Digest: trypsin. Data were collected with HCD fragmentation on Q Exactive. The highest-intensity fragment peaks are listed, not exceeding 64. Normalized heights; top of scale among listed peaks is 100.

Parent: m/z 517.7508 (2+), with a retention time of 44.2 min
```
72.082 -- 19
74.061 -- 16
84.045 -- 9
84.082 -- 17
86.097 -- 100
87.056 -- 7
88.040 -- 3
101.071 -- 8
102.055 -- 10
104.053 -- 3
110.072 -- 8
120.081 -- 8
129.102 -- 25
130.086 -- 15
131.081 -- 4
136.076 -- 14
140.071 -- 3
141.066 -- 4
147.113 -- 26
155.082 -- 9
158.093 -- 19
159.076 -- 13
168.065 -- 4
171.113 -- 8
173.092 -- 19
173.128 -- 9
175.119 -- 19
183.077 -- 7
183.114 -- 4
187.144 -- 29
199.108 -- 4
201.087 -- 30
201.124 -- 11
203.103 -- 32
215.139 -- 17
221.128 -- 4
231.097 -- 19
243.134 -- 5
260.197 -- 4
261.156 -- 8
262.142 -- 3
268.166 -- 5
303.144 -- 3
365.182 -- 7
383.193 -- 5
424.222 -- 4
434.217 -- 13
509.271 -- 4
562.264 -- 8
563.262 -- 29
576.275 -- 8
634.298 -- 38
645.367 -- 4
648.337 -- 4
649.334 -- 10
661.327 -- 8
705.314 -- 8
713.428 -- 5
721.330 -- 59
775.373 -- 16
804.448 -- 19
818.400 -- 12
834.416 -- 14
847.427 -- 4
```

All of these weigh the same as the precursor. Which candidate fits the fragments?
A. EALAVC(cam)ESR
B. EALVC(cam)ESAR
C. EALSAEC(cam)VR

C
Count the b and y ions that match: 4 for A, 4 for B and 7 for C.

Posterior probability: 0.99
Interpreted peaks:
- y1, 175.119
- y3, 434.217
- y4, 563.262
- y5, 634.298
- y6, 721.330
- y7, 834.416
- b2, 201.087
- y1-NH3, 158.093
- b2-H2O, 183.077
- b4-H2O, 383.193
- a1, 102.055
- a2, 173.092
- internal SA-CO, 131.081
- internal SA-H2O, 141.066
- internal SA, 159.076
- internal LS-CO, 173.128
- internal LS-H2O, 183.114
- internal LS, 201.124
- imm. V, 72.082
- imm. E-H2O, 84.045
- imm. L/I, 86.097